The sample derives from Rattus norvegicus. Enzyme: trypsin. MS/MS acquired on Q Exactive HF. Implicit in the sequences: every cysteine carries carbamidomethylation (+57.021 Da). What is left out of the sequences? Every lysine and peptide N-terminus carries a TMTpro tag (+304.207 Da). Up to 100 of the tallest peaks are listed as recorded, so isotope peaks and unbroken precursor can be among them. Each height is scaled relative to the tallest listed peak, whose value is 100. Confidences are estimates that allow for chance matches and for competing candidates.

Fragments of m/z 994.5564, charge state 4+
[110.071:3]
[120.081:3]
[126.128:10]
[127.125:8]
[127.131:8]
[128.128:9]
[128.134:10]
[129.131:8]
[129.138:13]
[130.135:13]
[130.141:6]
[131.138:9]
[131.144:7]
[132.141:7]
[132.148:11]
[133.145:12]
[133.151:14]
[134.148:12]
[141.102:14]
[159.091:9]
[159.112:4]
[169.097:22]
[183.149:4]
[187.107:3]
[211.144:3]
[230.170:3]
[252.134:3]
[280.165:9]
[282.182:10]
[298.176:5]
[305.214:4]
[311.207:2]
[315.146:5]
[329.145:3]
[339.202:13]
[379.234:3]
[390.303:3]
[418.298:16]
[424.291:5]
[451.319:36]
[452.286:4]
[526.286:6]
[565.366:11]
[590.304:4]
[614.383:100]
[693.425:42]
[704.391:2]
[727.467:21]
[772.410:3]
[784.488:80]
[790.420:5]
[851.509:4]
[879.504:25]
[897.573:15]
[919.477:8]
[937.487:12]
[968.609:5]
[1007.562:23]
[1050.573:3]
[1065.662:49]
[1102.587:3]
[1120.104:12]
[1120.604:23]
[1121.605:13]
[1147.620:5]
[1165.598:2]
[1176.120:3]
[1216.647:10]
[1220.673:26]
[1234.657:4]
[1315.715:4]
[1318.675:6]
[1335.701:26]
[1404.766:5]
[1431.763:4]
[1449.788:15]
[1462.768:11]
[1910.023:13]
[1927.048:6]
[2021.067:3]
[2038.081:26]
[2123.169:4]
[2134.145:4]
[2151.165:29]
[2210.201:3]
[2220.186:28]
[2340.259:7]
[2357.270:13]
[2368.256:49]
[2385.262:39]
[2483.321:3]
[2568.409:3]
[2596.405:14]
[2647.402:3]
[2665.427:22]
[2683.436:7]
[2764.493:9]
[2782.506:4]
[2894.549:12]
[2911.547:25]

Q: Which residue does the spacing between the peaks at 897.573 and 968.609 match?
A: The spacing comes out at 71.036. That corresponds to alanine (A), residue mass 71.037.

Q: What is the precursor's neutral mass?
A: Using (m/z − 1.00728) × 4, the mass is 3974.196 Da.

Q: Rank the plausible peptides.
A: IFQWQNVDLPGGLHQLSFPLSVEPALGIYK [confident, 99%]

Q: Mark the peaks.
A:
* 451.319 = y1
* 614.383 = y2
* 727.467 = y3
* 784.488 = y4
* 897.573 = y5
* 968.609 = y6
* 1065.662 = y7
* 418.298 = b1
* 565.366 = b2
* 693.425 = b3
* 879.504 = b4
* 1007.562 = b5
* 1220.673 = b7
* 1335.701 = b8
* 1910.023 = b14
* 2038.081 = b15
* 2151.165 = b16
* 2385.262 = b18
* 1318.675 = b8-NH3
* 1431.763 = b9-NH3
* 2021.067 = b15-NH3
* 2134.145 = b16-NH3
* 2220.186 = b17-H2O
* 2368.256 = b18-NH3
* 2665.427 = b21-NH3
* 2764.493 = b22-NH3
* 390.303 = a1
* 851.509 = a4
* 2123.169 = a16
* 2357.270 = a18
* 141.102 = int. PA-CO
* 159.112 = int. SV-CO
* 169.097 = int. PA
* 183.149 = int. LP-CO
* 187.107 = int. SV
* 211.144 = int. LP
* 280.165 = int. PLS-H2O
* 282.182 = int. PAL
* 298.176 = int. PLS
* 315.146 = int. QW
* 329.145 = int. NVD
* 339.202 = int. PALG
* 452.286 = int. PALGI
* 526.286 = int. PLSVE
* 590.304 = int. PGGLHQ
* 110.071 = imm(H)
* 120.081 = imm(F)
* 159.091 = imm(W)
* 305.214 = whole tag
* 126.128 = tag reporter
* 127.125 = tag reporter
* 127.131 = tag reporter
* 128.128 = tag reporter
* 128.134 = tag reporter
* 129.131 = tag reporter
* 129.138 = tag reporter
* 130.135 = tag reporter
* 130.141 = tag reporter
* 131.138 = tag reporter
* 131.144 = tag reporter
* 132.141 = tag reporter
* 132.148 = tag reporter
* 133.145 = tag reporter
* 133.151 = tag reporter
* 134.148 = tag reporter

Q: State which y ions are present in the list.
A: y1, y2, y3, y4, y5, y6 and y7.